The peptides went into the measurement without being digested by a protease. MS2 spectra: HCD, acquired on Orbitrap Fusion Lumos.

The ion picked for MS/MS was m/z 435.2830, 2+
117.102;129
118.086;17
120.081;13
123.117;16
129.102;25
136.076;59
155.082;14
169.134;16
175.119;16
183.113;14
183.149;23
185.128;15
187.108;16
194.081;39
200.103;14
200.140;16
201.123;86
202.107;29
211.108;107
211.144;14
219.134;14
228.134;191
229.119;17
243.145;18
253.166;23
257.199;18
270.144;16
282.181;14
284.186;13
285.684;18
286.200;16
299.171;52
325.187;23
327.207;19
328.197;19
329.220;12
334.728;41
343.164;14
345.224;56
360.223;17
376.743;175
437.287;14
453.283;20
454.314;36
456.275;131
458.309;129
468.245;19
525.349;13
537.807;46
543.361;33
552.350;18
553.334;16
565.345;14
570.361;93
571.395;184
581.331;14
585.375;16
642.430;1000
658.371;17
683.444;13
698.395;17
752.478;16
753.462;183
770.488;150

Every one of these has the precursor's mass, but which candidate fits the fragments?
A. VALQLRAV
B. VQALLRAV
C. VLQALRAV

B, VQALLRAV.

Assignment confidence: 99%
Interpreted peaks: y1 at 118.086; int AL at 185.128; int QA at 200.103; a2 at 200.140; b2-NH3 at 211.108; b2 at 228.134; y5++ at 286.200; b3 at 299.171; y3-NH3 at 328.197; y3 at 345.224; b7++ at 376.743; int ALLR at 454.314; y4 at 458.309; y5 at 571.395; y6 at 642.430; b7 at 752.478; y7-NH3 at 753.462; y7 at 770.488